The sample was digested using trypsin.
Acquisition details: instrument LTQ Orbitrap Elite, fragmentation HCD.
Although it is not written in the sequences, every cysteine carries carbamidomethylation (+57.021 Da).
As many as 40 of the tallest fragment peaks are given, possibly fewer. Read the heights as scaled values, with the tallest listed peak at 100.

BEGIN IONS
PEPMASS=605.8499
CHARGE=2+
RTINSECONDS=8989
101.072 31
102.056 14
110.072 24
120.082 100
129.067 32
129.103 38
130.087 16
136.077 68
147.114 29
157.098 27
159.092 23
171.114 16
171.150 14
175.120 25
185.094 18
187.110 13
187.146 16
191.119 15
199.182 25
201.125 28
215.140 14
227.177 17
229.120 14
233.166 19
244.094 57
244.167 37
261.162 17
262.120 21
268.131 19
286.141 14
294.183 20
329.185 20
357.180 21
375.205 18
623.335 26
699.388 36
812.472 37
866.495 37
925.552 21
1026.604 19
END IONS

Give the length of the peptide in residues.
The peptide is 10 residues long.

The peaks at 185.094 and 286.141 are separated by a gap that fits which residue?
Spacing 101.047 -> threonine (T), residue mass 101.048.

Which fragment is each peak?
y1 at 175.120, y5 at 699.388, y6 at 812.472, y7 at 925.552, y8 at 1026.604, b2 at 185.094, b3 at 286.141, b3-H2O at 268.131, a2 at 157.098, immonium F at 120.082, immonium Y at 136.077

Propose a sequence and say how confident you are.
{"SPTLLTYLFR": "99%"}

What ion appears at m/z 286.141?
The annotation at m/z 286.141 is b3, which stands for the first 3 residues (SPT), charge 1+.

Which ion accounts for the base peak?
m/z 120.082, ion immonium F, the immonium ion of phenylalanine.